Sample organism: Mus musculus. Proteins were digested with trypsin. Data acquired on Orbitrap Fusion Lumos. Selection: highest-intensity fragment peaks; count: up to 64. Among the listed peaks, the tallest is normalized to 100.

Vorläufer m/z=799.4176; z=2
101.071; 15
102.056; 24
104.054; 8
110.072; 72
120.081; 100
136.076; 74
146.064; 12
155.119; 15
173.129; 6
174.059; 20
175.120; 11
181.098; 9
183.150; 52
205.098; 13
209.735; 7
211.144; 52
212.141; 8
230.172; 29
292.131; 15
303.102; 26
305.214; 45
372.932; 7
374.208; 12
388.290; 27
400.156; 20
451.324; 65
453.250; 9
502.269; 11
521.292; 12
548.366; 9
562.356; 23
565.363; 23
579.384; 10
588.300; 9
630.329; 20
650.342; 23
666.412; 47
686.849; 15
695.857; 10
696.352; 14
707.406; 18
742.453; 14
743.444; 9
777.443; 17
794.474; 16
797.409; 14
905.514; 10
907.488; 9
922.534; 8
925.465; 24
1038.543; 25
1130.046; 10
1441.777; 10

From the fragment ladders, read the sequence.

The precursor m/z of 799.4176 at charge 2+ translates to a neutral mass of 1596.821 Da.

y ladder as read from the C-terminus, with water plus a proton (19.018) as the base:
y1 451.324: +432.306 = K(+304.21)
y2 565.363: +114.039 = N
y3 666.412: +101.049 = T
y4 794.474: +128.062 = Q
y5 922.534: +128.060 = Q
Intact peptide (MH+) less the final y ion: 675.29 = an unresolved gap

The b series is read from the N-terminus and starts from a proton (1.007):
b1 174.059: +173.052 = M with the terminal +42.01
b2 303.102: +129.043 = E
b3 400.156: +97.054 = P

Between the cleavages of b 400.156 and y 922.534, by the precursor mass: 276.15 = a gap (could be L/I + Y, in either order)

What the steps support is [+42.0106]-MEP[276.15]QQTNK[+304.2071]; they leave the rest open.

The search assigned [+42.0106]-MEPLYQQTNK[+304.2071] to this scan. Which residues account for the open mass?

Gap 276.15 -> LY (276.147)
Whole peptide: calculated 1596.814 Da, measured 1596.821.

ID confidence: firm, 99%
Peak labels: Y immonium = 136.076 | y1 = 451.324 | y3 = 666.412 | tag ion = 305.214 | b2 = 303.102 | E immonium = 102.056 | y2 = 565.363 | b3 = 400.156 | b1 = 174.059 | internal PLYQQ = 630.329 | y4-NH3 = 777.443 | y4 = 794.474 | Q immonium = 101.071 | internal PLY = 374.208 | a1 = 146.064 | internal PLYQ = 502.269 | y5-NH3 = 905.514 | M immonium = 104.054 | y5 = 922.534